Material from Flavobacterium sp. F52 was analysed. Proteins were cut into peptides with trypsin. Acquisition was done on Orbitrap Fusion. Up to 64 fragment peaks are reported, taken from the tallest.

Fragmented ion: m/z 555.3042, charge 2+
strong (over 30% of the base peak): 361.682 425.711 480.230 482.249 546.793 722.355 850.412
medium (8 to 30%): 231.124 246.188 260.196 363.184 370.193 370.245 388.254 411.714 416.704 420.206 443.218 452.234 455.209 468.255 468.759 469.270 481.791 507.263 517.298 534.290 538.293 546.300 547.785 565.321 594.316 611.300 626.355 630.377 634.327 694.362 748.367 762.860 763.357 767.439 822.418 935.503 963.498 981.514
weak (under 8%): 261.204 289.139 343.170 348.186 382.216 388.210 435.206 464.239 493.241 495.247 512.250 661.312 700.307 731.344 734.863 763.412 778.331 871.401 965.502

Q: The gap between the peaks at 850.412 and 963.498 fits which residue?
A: That is a gap of 113.086, so it matches leucine or isoleucine (L/I) (residue mass 113.084).

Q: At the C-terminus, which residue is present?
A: Lysine [K].

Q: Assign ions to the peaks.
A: 260.196 y_2; 388.254 y_3; 517.298 y_4; 630.377 y_5; 767.439 y_6; 343.170 b_3; 480.230 b_4; 722.355 b_6; 361.682 b_6^2; 850.412 b_7; 425.711 b_7^2; 963.498 b_8; 482.249 b_8^2; 370.245 y_3-H2O; 416.704 b_7-H2O^2; 452.234 a_4; 694.362 a_6; 822.418 a_7; 935.503 a_8; 546.300 parent-H2O^2; 546.793 parent-NH3^2

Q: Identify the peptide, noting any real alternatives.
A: GREHIEQLK (prob. 99%)

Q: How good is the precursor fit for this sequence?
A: The calculated m/z is 555.3067, so the error is -4.6 ppm.

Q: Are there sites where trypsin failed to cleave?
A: Total missed: 1 (after R2).